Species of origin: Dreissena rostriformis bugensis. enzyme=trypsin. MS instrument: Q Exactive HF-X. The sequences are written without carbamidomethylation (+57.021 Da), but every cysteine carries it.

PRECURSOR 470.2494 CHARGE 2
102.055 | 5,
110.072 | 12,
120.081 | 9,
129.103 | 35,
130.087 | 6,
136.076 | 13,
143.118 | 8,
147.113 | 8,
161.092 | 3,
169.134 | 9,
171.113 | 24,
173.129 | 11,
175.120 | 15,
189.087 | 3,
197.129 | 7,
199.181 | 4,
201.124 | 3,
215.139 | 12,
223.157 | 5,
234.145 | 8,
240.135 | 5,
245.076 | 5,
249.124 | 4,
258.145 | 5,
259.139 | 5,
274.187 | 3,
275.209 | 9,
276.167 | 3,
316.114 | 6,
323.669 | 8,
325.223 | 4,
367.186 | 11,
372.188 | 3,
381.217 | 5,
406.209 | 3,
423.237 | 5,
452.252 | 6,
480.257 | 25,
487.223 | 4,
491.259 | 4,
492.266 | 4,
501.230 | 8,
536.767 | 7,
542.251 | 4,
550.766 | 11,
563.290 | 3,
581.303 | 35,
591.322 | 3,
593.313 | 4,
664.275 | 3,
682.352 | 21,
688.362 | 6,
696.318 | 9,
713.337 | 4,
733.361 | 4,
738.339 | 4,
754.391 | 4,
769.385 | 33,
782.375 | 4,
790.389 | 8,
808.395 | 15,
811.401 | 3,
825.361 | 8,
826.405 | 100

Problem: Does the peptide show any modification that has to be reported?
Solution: No.

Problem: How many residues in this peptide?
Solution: 9 residues long.

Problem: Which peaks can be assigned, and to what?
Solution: 175.120 = y1, 276.167 = y2, 423.237 = y3, 480.257 = y4, 581.303 = y5, 682.352 = y6, 769.385 = y7, 826.405 = y8, 171.113 = b2, 258.145 = b3, 259.139 = y2-NH3, 406.209 = y3-NH3, 563.290 = y5-H2O, 808.395 = y8-H2O, 240.135 = b3-H2O, 143.118 = a2, 161.092 = internal-ST-CO, 189.087 = internal-ST, 249.124 = internal-FT, 120.081 = Imm-F

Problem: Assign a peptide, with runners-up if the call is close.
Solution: IGSTTGFTR - 99%

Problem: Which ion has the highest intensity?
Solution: The ion y8 accounts for m/z 826.405: the last 8 residues (GSTTGFTR), charge 1+.

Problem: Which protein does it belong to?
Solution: Phosphonoacetaldehyde hydrolase (DPMN_185244, A0A9D4I862, Dreissena polymorpha), residues 132 to 140.

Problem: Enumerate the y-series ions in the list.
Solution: y1, y2, y3, y4, y5, y6, y7 and y8.

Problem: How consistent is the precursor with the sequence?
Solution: Expected m/z 470.2483; deviation +2.2 ppm.